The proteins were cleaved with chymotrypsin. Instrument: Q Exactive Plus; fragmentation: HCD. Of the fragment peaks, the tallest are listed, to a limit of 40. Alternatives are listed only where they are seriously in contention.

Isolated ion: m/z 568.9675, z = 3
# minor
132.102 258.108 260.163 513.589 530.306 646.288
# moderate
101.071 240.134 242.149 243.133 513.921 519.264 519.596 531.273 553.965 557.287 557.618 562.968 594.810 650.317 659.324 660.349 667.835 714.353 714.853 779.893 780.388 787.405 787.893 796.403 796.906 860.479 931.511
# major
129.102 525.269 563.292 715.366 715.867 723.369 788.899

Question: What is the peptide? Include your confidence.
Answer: KEQMEKANARMKQL - 99%

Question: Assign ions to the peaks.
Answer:
ion	m/z
immonium Q	101.07
y1	132.10
b2-18	240.13
y2-18	242.15
y2-17	243.13
int(EQ)	258.11
y2	260.16
y9^2	530.31
precursor-18^3	562.97
precursor-17^3	563.29
b5	646.29
b11-18^2	650.32
b11^2	659.32
y11^2	660.35
b12-17^2	714.85
y12-18^2	715.37
y12-17^2	715.87
b12^2	723.37
y13-18^2	779.89
y13-17^2	780.39
b13^2	787.41
y13^2	788.90
y7	860.48
y8	931.51

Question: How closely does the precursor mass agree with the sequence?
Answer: Against the calculated m/z of 568.9676, the error is -0.2 ppm.

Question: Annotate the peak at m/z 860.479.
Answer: The identity of the m/z 860.479 peak is y7: the last 7 residues (NARMKQL), charge 1+.

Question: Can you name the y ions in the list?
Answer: y1, y2, y7, y8, y9, y11 and y13.